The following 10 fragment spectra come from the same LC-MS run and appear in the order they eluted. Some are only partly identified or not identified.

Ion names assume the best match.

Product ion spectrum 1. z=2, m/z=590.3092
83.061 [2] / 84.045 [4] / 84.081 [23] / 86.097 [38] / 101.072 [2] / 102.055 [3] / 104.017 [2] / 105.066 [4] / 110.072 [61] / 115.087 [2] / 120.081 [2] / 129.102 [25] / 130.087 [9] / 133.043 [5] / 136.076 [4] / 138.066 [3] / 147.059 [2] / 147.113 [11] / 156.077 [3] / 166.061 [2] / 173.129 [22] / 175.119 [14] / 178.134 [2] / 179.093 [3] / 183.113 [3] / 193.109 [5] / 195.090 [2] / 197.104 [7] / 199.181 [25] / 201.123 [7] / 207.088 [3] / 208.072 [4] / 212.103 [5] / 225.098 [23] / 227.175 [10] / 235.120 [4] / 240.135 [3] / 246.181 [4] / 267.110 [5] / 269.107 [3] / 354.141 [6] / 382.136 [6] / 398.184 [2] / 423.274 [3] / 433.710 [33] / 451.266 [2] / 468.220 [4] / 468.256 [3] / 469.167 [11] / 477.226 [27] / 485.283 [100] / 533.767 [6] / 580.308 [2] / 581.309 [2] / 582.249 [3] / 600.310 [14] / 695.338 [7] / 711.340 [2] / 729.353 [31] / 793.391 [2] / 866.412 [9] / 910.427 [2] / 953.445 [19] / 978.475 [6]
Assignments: 84.045 -> imm. E-H2O; 86.097 -> imm. L/I; 102.055 -> imm. E; 136.076 -> imm. Y; 175.119 -> y(1); 451.266 -> y(3); 468.256 -> b(4)-H2O; 533.767 -> y(8)++; 580.308 -> y(4); 581.309 -> parent-H2O++; 600.310 -> b(5); 711.340 -> b(6)-H2O; 729.353 -> b(6); 910.427 -> y(7)
ID: LRSENEYLR 65%

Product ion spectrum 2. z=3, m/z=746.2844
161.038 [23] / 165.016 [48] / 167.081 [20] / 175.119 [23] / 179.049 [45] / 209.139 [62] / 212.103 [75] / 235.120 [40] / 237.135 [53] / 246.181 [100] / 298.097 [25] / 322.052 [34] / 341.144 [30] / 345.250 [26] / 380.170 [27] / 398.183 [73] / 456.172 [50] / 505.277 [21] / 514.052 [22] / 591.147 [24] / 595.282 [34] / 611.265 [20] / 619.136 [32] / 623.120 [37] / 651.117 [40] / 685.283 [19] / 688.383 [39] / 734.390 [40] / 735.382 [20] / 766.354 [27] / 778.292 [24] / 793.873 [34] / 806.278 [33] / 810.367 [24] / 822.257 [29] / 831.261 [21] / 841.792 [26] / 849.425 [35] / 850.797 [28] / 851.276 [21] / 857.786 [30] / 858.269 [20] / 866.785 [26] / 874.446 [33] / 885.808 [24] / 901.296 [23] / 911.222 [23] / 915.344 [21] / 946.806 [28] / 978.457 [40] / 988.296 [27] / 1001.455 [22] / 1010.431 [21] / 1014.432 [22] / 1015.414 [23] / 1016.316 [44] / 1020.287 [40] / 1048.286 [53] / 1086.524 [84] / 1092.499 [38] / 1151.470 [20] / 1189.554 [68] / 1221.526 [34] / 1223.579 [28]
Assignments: none made
ID: unassigned

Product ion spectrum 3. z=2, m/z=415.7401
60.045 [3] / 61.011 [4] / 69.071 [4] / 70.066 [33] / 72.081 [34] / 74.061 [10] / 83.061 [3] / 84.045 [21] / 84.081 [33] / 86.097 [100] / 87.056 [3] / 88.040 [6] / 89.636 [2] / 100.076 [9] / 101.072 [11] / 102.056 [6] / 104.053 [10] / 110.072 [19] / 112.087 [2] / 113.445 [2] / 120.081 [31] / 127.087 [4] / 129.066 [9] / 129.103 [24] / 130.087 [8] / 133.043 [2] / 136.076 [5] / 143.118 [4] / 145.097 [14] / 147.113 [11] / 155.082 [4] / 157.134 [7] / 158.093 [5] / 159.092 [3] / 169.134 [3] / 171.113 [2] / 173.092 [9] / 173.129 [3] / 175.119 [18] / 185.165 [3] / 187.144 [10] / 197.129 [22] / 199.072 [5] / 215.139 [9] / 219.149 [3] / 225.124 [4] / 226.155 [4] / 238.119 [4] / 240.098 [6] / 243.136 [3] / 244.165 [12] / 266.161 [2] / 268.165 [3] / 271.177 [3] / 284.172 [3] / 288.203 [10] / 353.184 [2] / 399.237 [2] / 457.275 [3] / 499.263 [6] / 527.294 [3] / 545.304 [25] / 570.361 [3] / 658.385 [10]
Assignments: 74.061 -> imm. T; 84.045 -> imm. E-H2O; 86.097 -> imm. L/I; 101.072 -> imm. Q; 102.056 -> imm. E; 112.087 -> imm. R-NH3; 145.097 -> a(2); 155.082 -> b(2)-H2O; 158.093 -> y(1)-NH3; 173.092 -> b(2); 175.119 -> y(1); 268.165 -> b(3)-H2O; 271.177 -> y(2)-NH3; 288.203 -> y(2); 399.237 -> y(3)-NH3; 527.294 -> y(4)-H2O; 545.304 -> y(4); 658.385 -> y(5)
ID: ATIEQLR 50%

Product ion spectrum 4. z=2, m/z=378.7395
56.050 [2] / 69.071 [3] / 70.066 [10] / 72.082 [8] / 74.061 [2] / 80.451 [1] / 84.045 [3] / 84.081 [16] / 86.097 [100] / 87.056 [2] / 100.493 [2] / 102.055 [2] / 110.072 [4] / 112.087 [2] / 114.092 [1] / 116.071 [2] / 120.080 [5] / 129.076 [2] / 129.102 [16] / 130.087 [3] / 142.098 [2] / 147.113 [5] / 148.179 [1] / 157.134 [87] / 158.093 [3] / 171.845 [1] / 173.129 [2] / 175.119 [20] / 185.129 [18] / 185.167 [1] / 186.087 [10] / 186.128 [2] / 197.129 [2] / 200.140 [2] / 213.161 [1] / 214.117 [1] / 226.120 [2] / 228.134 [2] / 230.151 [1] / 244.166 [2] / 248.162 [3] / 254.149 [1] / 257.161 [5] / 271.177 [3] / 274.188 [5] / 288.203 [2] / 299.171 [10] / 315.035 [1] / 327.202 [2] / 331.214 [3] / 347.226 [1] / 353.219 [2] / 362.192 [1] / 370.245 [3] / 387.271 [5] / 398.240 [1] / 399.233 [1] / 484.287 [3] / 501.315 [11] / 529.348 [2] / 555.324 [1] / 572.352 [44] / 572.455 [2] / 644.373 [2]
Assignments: 72.082 -> imm. V; 86.097 -> imm. L/I; 87.056 -> imm. N; 112.087 -> imm. R-NH3; 157.134 -> a(2); 158.093 -> y(1)-NH3; 175.119 -> y(1); 185.129 -> b(2); 186.087 -> internal AN; 200.140 -> internal NI-CO; 213.161 -> internal IV; 228.134 -> internal NI; 257.161 -> y(2)-NH3; 274.188 -> y(2); 299.171 -> internal IAN; 327.202 -> internal NIV; 370.245 -> y(3)-NH3; 387.271 -> y(3); 398.240 -> internal ANIV; 484.287 -> y(4)-NH3; 501.315 -> y(4); 555.324 -> y(5)-NH3; 572.352 -> y(5)
ID: AIANIVR 90%
Modifications: none
Share of listed intensity explained: 74%
Backbone bonds with an ion: 5 of 6
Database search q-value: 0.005

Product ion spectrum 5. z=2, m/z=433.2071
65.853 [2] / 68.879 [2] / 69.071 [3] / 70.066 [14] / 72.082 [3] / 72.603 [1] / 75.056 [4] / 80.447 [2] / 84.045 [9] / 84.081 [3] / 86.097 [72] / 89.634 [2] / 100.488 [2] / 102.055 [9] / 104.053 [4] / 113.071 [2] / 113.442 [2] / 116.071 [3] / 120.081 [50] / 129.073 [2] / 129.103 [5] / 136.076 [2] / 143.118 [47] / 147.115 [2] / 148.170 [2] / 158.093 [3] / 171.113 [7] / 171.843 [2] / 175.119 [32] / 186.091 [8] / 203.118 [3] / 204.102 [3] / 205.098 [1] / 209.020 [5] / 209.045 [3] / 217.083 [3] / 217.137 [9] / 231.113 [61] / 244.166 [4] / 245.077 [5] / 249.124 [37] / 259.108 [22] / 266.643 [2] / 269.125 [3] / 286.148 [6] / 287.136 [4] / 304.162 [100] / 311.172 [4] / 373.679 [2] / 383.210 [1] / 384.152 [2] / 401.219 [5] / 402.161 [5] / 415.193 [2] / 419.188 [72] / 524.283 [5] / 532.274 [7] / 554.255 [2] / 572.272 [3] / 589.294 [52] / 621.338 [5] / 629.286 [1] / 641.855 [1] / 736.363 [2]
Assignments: 84.045 -> imm. E-H2O; 86.097 -> imm. L/I; 102.055 -> a(1); 120.081 -> imm. F; 143.118 -> internal GI-CO; 158.093 -> y(1)-NH3; 171.113 -> internal GI; 175.119 -> y(1); 205.098 -> internal FG; 217.083 -> internal DE-CO; 245.077 -> internal DE; 249.124 -> a(2); 259.108 -> b(2)-H2O; 266.643 -> y(4)++; 286.148 -> y(2)-H2O; 287.136 -> y(2)-NH3; 304.162 -> y(2); 402.161 -> y(3)-NH3; 419.188 -> y(3); 532.274 -> y(4); 572.272 -> y(5)-NH3; 589.294 -> y(5); 736.363 -> y(6)
ID: EFGIDER 99%
Modifications: none
Share of listed intensity explained: 74%
Backbone bonds with an ion: 6 of 6
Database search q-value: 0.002
From protein: Glucose-6-phosphate isomerase (M513_06373, A0A085M671)

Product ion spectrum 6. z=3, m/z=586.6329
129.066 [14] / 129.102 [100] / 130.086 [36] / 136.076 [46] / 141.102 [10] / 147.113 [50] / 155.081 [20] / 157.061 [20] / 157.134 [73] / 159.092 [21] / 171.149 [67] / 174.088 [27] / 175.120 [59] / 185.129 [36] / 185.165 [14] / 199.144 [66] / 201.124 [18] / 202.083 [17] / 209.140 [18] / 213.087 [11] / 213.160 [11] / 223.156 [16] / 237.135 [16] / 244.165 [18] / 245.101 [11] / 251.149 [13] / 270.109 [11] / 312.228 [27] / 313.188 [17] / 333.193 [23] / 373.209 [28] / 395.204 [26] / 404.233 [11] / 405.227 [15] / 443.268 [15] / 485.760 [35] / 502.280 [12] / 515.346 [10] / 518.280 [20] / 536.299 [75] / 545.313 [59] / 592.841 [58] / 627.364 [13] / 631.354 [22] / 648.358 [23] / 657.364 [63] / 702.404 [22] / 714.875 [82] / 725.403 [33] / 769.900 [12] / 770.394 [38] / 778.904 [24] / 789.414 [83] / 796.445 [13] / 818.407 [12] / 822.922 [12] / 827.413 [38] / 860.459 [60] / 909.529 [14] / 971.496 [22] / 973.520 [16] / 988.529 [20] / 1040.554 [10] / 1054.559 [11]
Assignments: 174.088 -> a(2); 175.120 -> y(1); 202.083 -> b(2); 443.268 -> y(7)++; 515.346 -> y(4); 536.299 -> y(9)++; 592.841 -> y(10)++; 627.364 -> y(5)-NH3; 648.358 -> y(11)-H2O++; 657.364 -> y(11)++; 714.875 -> y(12)++; 769.900 -> y(13)-H2O++; 770.394 -> y(13)-NH3++; 778.904 -> y(13)++; 1054.559 -> y(9)-NH3
ID: NSQDELGEQIEALRR 99%
Modifications: none
Share of listed intensity explained: 28%
Backbone bonds with an ion: 8 of 14
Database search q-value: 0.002
From protein: Myosin-3 (M513_03222, A0A085MX24)

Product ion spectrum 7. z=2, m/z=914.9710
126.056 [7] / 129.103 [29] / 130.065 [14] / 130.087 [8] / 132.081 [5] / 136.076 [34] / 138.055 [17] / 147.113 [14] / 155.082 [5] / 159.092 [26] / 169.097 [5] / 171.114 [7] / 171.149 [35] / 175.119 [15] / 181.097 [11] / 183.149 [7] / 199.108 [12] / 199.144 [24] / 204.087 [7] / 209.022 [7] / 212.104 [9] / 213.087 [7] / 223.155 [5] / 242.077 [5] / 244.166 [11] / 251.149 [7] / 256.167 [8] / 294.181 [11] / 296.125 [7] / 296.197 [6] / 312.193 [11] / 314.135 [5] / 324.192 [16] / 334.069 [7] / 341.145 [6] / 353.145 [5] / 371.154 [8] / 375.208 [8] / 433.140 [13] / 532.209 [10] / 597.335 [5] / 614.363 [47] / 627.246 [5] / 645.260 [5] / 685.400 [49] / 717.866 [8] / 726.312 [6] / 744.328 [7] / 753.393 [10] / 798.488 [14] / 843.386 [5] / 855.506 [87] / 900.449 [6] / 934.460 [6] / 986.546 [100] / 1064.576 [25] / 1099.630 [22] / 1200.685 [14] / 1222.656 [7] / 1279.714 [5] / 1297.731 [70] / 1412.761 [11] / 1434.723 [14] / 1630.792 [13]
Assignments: 169.097 -> internal AP; 171.114 -> internal GI; 171.149 -> a(2); 175.119 -> y(1); 181.097 -> internal PT-H2O; 199.108 -> internal PT; 199.144 -> b(2); 213.087 -> internal DP; 256.167 -> b(3); 294.181 -> internal PTI-H2O; 296.125 -> internal DPT-H2O; 312.193 -> internal PTI; 314.135 -> internal DPT; 597.335 -> y(6)-NH3; 614.363 -> y(6); 685.400 -> y(7); 798.488 -> y(8); 855.506 -> y(9); 986.546 -> y(10); 1099.630 -> y(11); 1200.685 -> y(12); 1279.714 -> y(13)-H2O; 1297.731 -> y(13); 1412.761 -> y(14)
ID: VVGC(+57.02)DPTIMGIAPASAIR selected as M+1 90%
Modifications: carbamidomethylation on C4
Share of listed intensity explained: 58%
Backbone bonds with an ion: 12 of 17

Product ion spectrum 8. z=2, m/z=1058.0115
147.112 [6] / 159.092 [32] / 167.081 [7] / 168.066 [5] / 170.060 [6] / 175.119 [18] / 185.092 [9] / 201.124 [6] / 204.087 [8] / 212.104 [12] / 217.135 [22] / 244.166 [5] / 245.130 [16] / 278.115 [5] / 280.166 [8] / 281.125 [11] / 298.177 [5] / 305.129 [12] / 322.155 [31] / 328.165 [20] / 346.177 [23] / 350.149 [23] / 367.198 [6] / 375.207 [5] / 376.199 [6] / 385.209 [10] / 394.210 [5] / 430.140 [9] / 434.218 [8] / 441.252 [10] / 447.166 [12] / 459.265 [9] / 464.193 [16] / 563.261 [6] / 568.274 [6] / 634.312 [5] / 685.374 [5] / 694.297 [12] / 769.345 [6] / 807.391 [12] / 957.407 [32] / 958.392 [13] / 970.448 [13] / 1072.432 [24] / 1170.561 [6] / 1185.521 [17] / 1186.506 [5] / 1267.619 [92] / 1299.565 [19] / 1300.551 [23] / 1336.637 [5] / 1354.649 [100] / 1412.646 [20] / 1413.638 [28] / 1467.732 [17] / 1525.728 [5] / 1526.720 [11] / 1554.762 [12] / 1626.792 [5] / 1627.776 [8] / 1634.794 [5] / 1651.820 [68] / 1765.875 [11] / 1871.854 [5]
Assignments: 159.092 -> imm. W; 167.081 -> internal PS-H2O; 175.119 -> y(1); 185.092 -> internal PS; 201.124 -> internal SI; 212.104 -> internal NP; 217.135 -> internal LM-CO; 245.130 -> internal LM; 278.115 -> internal YN; 280.166 -> internal PSI-H2O; 298.177 -> internal PSI; 322.155 -> a(2); 350.149 -> b(2); 385.209 -> internal PSIS; 434.218 -> y(3); 447.166 -> b(3)-NH3; 464.193 -> b(3); 563.261 -> y(4); 634.312 -> y(10)++; 694.297 -> y(5); 807.391 -> y(6); 970.448 -> y(7); 1170.561 -> y(9); 1267.619 -> y(10); 1336.637 -> y(11)-H2O; 1354.649 -> y(11); 1467.732 -> y(12); 1554.762 -> y(13); 1634.794 -> y(14)-NH3; 1651.820 -> y(14); 1765.875 -> y(15)
ID: WYNPSISPLSYLMEC(+57.02)VR 90%
Modifications: carbamidomethylation on C15
Share of listed intensity explained: 62%
Backbone bonds with an ion: 13 of 16
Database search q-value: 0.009
From protein: Abnormal cell migration protein 18-like fibronectin type I domain-containing protein (M513_12532, A0A085MX87)

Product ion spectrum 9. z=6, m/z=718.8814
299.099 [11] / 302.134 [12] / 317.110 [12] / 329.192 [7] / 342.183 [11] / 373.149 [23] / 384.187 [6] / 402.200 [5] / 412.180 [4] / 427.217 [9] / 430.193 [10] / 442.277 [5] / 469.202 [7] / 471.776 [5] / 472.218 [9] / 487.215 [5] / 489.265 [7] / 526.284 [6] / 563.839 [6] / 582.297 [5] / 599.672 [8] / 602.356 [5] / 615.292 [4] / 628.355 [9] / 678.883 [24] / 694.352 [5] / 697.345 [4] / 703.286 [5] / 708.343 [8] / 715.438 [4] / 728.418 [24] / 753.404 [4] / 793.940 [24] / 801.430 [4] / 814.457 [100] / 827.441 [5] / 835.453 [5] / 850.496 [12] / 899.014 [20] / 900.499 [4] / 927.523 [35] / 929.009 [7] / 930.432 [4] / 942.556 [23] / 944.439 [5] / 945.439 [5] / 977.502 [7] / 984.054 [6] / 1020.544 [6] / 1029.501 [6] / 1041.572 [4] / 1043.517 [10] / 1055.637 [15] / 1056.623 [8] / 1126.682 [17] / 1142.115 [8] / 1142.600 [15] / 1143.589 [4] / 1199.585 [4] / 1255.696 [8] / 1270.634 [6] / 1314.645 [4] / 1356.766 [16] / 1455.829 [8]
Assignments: none made
ID: no confident match

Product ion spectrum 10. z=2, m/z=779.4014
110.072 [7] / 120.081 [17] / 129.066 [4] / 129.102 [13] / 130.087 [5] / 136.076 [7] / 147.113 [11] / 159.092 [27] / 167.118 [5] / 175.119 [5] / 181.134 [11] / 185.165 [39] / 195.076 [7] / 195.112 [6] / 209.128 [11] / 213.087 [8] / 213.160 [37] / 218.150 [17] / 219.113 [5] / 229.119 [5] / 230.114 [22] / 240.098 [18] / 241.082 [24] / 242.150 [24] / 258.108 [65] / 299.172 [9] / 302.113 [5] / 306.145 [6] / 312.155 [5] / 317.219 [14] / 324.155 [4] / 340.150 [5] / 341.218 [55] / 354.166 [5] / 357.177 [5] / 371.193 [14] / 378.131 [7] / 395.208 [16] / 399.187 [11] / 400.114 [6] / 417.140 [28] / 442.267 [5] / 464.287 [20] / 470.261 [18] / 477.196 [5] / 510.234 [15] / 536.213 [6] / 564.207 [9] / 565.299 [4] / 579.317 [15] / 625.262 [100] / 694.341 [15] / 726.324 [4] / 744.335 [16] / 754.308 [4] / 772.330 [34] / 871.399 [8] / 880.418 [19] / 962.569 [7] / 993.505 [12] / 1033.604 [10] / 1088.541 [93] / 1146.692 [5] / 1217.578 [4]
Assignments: none made
ID: unidentified

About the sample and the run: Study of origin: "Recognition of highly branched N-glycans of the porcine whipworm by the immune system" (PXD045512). The sample originates from Trichuris suis. Cleavage enzyme: trypsin. The mass spectrometer was Q Exactive.